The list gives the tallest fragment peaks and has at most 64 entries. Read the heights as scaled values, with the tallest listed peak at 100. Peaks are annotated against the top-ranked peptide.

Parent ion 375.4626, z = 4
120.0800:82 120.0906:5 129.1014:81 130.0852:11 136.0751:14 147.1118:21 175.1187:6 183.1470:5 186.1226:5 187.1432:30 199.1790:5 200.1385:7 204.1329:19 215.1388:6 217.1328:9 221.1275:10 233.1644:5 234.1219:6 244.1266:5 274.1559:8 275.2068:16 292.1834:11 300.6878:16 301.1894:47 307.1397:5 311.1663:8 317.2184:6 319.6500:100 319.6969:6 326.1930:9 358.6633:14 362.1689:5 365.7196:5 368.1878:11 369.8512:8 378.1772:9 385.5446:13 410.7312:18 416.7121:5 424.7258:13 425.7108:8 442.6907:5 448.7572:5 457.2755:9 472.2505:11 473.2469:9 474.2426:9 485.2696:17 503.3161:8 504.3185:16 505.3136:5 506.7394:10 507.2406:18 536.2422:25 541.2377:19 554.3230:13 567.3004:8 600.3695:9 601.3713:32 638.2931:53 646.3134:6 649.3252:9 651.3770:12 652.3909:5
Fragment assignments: {"imm(F)": 120.0800, "y1-H2O": 129.1014, "y1-NH3": 130.0852, "y1": 147.1118, "y2-H2O": 186.1226, "b2": 200.1385, "y2": 204.1329, "b4-NH3^2": 234.1219, "b5^2": 311.1663, "y3": 317.2184, "y7^2": 326.1930, "b6^2": 368.1878, "b7^2": 424.7258, "y5": 457.2755, "b8^2": 473.2469, "y6": 554.3230, "y7": 651.3770}
Top hit: AKFHHNIPPS[Dehydrated]ALGK
Match confidence: good, 85%
Competing matches: none close
Modifications: dehydration on S10
Formula: C70H107N21O16
Calculated mass: 1497.8205 Da
Precursor error: +0.6 ppm
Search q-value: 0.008
From protein: Large ribosomal subunit protein eL33 (rpl-35A, P49180)
Location: 100-113
Organism: Caenorhabditis elegans
Order not shown by the fragments: A1-K2, F3-H5, S10-A11

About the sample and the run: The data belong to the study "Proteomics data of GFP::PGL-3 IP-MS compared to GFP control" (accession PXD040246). Sample source (organism): Caenorhabditis elegans. Experimental condition: material: embryos; treatment: heat stress (26 °C); extract: GFP-Trap immunoprecipitation. The sample was digested using trypsin. Setup: Orbitrap Exploris 480, HCD.